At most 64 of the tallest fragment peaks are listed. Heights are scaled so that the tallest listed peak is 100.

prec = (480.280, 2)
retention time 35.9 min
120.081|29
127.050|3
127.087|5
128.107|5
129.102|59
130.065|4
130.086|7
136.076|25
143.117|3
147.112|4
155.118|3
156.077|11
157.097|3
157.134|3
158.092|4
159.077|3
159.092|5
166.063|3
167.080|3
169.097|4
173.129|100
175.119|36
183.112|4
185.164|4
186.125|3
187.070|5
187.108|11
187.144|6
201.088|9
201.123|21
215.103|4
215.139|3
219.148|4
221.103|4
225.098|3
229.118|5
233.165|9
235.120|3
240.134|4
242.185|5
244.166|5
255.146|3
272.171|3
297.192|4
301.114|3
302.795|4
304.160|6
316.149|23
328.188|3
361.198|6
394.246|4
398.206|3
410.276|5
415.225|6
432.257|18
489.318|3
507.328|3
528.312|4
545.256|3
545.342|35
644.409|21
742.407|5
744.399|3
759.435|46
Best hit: VTVDIKER
Chance of being right: 75%
Close rivals: VTDVIKER (prob. 20%)
Two adjacent residues could be the other way round.
Measured neutral mass: 958.545 Da
Peak annotations (best match): [(175.119, "y1+"), (304.160, "y2+"), (432.257, "y3+"), (545.342, "y4+"), (759.435, "y6+"), (201.123, "b2+"), (415.225, "b4+"), (158.092, "y1-NH3+"), (742.407, "y6-NH3+"), (183.112, "b2-H2O+"), (173.129, "a2+"), (187.108, "internal VD-CO"), (215.103, "internal VD"), (229.118, "internal DI"), (242.185, "internal IK"), (316.149, "internal TVD"), (328.188, "internal VDI")]

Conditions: Conditions of this sample: material: conidial surface peptides (trypsin shaving); medium: potato dextrose agar. Digested with trypsin. Recorded on Q Exactive HF.